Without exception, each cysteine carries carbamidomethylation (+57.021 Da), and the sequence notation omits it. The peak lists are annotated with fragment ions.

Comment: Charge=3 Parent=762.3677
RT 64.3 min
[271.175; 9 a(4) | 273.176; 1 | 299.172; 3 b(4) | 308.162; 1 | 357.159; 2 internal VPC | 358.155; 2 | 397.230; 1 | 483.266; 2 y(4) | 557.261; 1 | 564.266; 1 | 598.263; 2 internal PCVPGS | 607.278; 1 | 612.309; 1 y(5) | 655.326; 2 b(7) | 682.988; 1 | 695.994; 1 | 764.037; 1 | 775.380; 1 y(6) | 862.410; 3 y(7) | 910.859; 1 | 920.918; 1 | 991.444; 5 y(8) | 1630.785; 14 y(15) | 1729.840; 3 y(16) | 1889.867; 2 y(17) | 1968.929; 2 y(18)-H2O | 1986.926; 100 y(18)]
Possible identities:
1. AAGVPCVPGSDGLLESYEHAQK | very likely, 90%
Molecular formula: C98H153N27O34S; Bonds covered: 9 of 21; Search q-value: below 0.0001; From protein: Biotin carboxylase (SAMN05444388_111143, A0A1M5TIG9); Residues: 125-146; Species: Flavobacterium johnsoniae; Observed mass: 2284.081 Da; Residues whose order the peaks leave open: A1-V4, P8-L14, H19-K22

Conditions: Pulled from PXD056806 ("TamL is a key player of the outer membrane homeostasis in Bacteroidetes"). The origin of the sample is Flavobacterium johnsoniae. The proteins had been digested by trypsin. Measured on timsTOF Pro.